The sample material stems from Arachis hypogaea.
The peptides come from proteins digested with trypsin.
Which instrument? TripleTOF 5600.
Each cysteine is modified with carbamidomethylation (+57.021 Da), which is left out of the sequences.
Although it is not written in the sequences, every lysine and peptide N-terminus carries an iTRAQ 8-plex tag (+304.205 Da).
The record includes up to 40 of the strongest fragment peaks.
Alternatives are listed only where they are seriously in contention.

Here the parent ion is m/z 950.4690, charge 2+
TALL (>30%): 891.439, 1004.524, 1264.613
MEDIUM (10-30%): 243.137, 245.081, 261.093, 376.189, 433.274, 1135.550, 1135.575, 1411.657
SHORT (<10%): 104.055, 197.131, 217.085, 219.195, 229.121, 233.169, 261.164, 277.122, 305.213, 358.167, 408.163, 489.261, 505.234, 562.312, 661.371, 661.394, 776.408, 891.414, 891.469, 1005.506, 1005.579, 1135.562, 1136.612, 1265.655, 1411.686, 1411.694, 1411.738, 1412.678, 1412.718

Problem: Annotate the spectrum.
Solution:
b8 1264.613
b6 1004.524
b5 891.439
internal FID 376.189
b9 1411.657
b1 433.274
y2-H2O 243.137
internal ME 261.093
y3-H2O 358.167
b7 1135.562
b2 562.312
b4 776.408
internal EV 229.121
b3 661.371
M immonium 104.055
internal EFID 505.234
internal MEF 408.163
y4 489.261
cleaved tag 305.213

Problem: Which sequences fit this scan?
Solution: QEVDDLMEFIDEI
P(correct): 0.99

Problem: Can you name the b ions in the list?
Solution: b1, b2, b3, b4, b5, b6, b7, b8 and b9.